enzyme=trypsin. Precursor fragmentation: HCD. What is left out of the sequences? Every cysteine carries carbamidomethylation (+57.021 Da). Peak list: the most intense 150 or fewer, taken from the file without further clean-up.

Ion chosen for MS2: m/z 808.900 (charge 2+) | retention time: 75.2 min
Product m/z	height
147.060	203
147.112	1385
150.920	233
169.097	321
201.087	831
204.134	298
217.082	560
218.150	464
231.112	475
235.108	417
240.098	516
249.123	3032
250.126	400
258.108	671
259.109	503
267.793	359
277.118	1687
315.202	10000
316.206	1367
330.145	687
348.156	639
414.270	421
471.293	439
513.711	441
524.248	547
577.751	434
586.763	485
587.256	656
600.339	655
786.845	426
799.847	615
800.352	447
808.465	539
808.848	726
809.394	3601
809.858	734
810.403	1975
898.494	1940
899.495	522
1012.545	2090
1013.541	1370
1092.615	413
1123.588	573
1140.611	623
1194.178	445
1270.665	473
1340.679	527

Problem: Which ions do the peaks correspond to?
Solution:
| m/z | ion |
|---|---|
| 315.202 | y3 |
| 249.123 | a2 |
| 1012.545 | y10 |
| 898.494 | y9 |
| 277.118 | b2 |
| 147.112 | y1 |
| 1013.541 | y10 isotope |
| 316.206 | y3 isotope |
| 201.087 | AE internal |
| 330.145 | b3-H2O |
| 258.108 | EQ internal |
| 600.339 | y6 |
| 348.156 | b3 |
| 1340.679 | y13 |
| 899.495 | y9 isotope |
| 240.098 | EQ-H2O internal |
| 218.150 | y2 |
| 471.293 | y5 |
| 414.270 | y4 |
| 250.126 | a2 isotope |
| 169.097 | PA internal |

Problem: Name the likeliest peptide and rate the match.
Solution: EFAEQNGLQEGVPAK, 99%

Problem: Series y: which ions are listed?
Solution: y1, y2, y3, y4, y5, y6, y9, y10 and y13.

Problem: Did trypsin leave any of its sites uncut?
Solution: The peptide contains none.

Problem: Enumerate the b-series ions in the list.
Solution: b2 and b3.